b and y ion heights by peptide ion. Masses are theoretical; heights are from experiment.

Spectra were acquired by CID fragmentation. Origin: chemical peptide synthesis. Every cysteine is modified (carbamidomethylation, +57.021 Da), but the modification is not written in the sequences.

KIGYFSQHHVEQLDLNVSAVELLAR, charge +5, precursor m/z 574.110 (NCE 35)
175.119;5 [y1], 246.156;29 [y2], 301.187;5 [y5^2]
350.721;22 [y6^2], 359.240;49 [y3], 386.240;7 [y7^2]
429.756;12 [y8^2], 442.891;2 [b11^3], 462.271;2 [b4]
472.324;56 [y4], 479.290;5 [y9^2], 485.577;7 [b12^3]
523.272;7 [b13^3], 536.311;10 [y10^2], 549.778;5 [b9^2]
561.614;24 [b14^3], 592.854;5 [y11^2], 599.312;41 [b10^2]
601.367;88 [y5], 609.340;5 [b5], 636.018;5 [y17^3]
637.323;41 [b16^3], 650.367;7 [y12^2], 663.833;7 [b11^2]
670.346;44 [b17^3], 681.704;7 [y18^3], 696.372;5 [b6]
699.357;41 [b18^3], 700.435;76 [y6], 723.036;66 [b19^3]
724.390;10 [y19^3], 727.862;7 [b12^2], 753.401;2 [y20^3]
756.059;54 [b20^3], 771.472;32 [y7], 784.404;5 [b13^2]
799.073;100 [b21^3], 836.768;24 [b22^3], 841.918;12 [b14^2]
858.504;15 [y8], 874.462;2 [b23^3], 898.460;7 [b15^2]
955.481;29 [b16^2], 1005.016;2 [b17^2]

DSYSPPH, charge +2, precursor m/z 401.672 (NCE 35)
203.066;32 [b2], 253.130;2 [y2], 300.642;22 [y5^2]
344.158;3 [y6^2], 350.182;49 [y3], 366.130;17 [b3]
437.214;100 [y4], 453.162;24 [b4], 600.278;78 [y5]

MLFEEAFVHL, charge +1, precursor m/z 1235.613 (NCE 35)
368.229;2 [y3], 515.298;8 [y4], 521.243;2 [b4]
586.335;7 [y5], 650.285;3 [b5], 715.377;6 [y6]
721.323;15 [b6], 844.420;4 [y7], 868.391;31 [b7]
967.459;37 [b8], 991.488;7 [y8], 1104.572;100 [y9]

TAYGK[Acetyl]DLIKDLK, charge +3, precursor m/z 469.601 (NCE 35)
173.092;7 [b2], 260.197;9 [y2], 336.155;1 [b3]
536.324;8 [y9^2], 574.303;19 [b10^2], 617.856;100 [y10^2]
653.374;3 [y11^2]

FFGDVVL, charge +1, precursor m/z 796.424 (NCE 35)
295.144;2 [b2], 467.193;24 [b4], 502.287;2 [y5]
566.261;65 [b5], 649.356;3 [y6], 665.329;100 [b6]

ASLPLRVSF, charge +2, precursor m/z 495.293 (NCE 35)
166.086;6 [y1], 253.118;9 [y2], 254.648;3 [y4^2]
272.160;5 [b3], 352.187;2 [y3], 359.716;50 [y6^2]
369.213;1 [b4], 412.753;14 [b8^2], 416.258;47 [y7^2]
459.774;2 [y8^2], 482.297;2 [b5], 508.288;3 [y4]
621.372;2 [y5], 638.398;3 [b6], 718.425;100 [y6]
737.467;13 [b7], 824.499;12 [b8], 831.509;4 [y7]

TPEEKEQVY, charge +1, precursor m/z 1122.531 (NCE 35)
457.193;4 [b4], 585.288;8 [b5], 666.346;5 [y5]
714.330;9 [b6], 795.388;7 [y6], 842.389;18 [b7]
924.431;10 [y7], 941.457;100 [b8], 1021.484;1 [y8]